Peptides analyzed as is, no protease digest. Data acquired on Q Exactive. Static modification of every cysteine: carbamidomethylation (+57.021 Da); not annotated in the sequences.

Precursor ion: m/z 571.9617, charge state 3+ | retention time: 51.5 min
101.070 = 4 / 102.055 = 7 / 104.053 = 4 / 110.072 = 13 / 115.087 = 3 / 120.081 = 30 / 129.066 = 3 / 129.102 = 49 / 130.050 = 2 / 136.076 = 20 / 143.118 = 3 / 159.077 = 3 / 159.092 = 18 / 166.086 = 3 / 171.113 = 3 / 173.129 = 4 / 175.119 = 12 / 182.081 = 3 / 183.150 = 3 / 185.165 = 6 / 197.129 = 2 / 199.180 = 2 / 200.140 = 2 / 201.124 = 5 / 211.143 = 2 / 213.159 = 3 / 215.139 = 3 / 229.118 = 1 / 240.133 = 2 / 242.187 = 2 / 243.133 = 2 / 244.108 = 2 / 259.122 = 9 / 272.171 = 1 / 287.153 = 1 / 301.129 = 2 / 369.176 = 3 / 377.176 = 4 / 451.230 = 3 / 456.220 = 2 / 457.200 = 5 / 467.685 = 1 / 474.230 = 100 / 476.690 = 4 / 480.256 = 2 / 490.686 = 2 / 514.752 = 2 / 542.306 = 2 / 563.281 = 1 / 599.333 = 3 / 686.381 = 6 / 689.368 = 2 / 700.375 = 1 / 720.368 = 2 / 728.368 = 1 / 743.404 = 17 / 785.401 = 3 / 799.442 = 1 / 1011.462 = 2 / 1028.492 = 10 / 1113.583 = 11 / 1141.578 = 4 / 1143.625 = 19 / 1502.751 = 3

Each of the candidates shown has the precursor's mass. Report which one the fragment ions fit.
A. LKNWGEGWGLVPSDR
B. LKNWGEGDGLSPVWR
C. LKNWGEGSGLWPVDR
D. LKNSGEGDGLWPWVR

Option: A; peptide: LKNWGEGWGLVPSDR. Tally of matched b and y ions: 14 for A, 6 for B, 6 for C and 3 for D.

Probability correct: 99%
Peak assignments: 175.119 [y1]; 377.176 [y3]; 474.230 [y4]; 287.153 [y5^2+]; 686.381 [y6]; 743.404 [y7]; 242.187 [b2]; 542.306 [b4]; 599.333 [b5]; 728.368 [b6]; 785.401 [b7]; 1028.492 [b9]; 514.752 [b9^2+]; 1141.578 [b10]; 456.220 [y4-H2O]; 457.200 [y4-NH3]; 1011.462 [b9-NH3]; 700.375 [a6]; 1113.583 [a10]; 143.118 [internal GL-CO]; 171.113 [internal GL]; 185.165 [internal LV-CO]; 197.129 [internal VP]; 213.159 [internal LV]; 244.108 [internal WG]; 301.129 [internal NW]; 102.055 [E immonium]; 159.092 [W immonium]